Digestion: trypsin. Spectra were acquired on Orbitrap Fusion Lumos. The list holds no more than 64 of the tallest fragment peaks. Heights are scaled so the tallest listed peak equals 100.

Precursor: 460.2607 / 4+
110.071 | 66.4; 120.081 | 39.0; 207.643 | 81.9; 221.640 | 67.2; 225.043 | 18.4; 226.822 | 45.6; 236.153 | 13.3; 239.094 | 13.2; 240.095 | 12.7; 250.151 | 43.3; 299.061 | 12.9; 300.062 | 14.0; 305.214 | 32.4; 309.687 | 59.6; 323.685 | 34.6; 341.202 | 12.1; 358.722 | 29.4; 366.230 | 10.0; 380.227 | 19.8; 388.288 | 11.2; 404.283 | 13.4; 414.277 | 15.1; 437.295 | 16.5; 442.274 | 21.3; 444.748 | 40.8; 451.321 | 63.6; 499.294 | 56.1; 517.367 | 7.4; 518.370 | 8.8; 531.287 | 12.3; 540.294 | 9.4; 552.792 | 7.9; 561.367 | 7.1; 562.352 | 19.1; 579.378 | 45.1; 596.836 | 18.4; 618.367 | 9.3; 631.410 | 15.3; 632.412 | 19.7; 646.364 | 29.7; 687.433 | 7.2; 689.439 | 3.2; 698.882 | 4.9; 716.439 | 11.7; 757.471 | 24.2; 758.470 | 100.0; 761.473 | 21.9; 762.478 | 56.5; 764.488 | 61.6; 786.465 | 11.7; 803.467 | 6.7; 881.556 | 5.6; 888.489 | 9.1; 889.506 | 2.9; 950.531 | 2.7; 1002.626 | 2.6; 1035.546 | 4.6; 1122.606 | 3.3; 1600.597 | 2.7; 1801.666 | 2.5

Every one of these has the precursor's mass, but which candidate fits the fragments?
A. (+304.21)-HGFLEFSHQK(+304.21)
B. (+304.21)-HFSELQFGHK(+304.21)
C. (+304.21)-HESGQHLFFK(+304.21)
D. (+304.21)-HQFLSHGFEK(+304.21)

Option A. Count the b and y ions that match: 18 for A, 4 for B, 4 for C and 4 for D.

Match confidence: 99%
Ions assigned: imm(H) (110.071), imm(F) (120.081), b1^2 (221.640), b2^2 (250.151), intact tag (305.214), b3^2 (323.685), y3^2 (358.722), b4^2 (380.227), a1 (414.277), b1 (442.274), b5^2 (444.748), y1 (451.321), b2 (499.294), y6-H2O^2 (531.287), y6^2 (540.294), b7-H2O^2 (552.792), y2-H2O (561.367), y2-NH3 (562.352), y2 (579.378), y7^2 (596.836), a3 (618.367), b3 (646.364), y9^2 (698.882), y3 (716.439), y4 (803.467), b5 (888.489), y5 (950.531)